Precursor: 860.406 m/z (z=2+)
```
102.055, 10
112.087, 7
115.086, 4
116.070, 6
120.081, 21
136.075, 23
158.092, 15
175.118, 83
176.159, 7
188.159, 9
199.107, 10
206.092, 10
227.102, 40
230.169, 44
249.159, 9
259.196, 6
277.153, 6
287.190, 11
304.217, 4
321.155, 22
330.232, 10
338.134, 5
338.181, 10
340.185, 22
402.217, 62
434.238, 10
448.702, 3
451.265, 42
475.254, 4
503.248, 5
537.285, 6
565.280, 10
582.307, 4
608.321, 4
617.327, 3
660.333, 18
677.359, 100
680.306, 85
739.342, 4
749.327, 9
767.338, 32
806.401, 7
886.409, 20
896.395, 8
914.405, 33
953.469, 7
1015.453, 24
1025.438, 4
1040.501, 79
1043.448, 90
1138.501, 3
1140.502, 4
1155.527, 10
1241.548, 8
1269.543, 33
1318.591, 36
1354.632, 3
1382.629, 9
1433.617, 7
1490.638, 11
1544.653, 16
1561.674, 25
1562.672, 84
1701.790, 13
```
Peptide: [TMT6plex]-GDYDSFEPELYR
P(correct): 0.99
PTMs: a TMT 6/10/11-plex tag on the N-terminus
Theoretical neutral mass: 1718.7991 Da
Share of listed intensity explained: 83%
Bond coverage: 11 of 11
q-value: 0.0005
Protein's organism: Nematostella vectensis
Observed mass: 1718.797 Da
Residues whose order the peaks leave open: none
Peak identities:
imm(E) 102.06
imm(R-NH3) 112.09
imm(F) 120.08
imm(Y) 136.08
y1-NH3 158.09
y1 175.12
internal EP-CO 199.11
internal EP 227.10
cleaved tag 230.17
internal LY-CO 249.16
a1 259.20
internal LY 277.15
b1 287.19
y2-NH3 321.16
y2 338.18
internal PEL 340.19
b2 402.22
y3-NH3 434.24
y3 451.27
internal PELY 503.25
a3 537.29
b3 565.28
y5-NH3 660.33
y5 677.36
b4 680.31
a5 739.34
b5-H2O 749.33
b5 767.34
y6 806.40
a6 886.41
b6-H2O 896.40
b6 914.41
y7 953.47
a7 1015.45
b7-H2O 1025.44
y8 1040.50
b7 1043.45
y9-NH3 1138.50
b8 1140.50
y9 1155.53
a9 1241.55
b9 1269.54
y10 1318.59
a10 1354.63
b10 1382.63
y11 1433.62

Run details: Organism(s): Nematostella vectensis. Recorded for this sample: material: decellularized mesoglea (extracellular matrix). Cleaved with trypsin. The measurements were made on Q Exactive.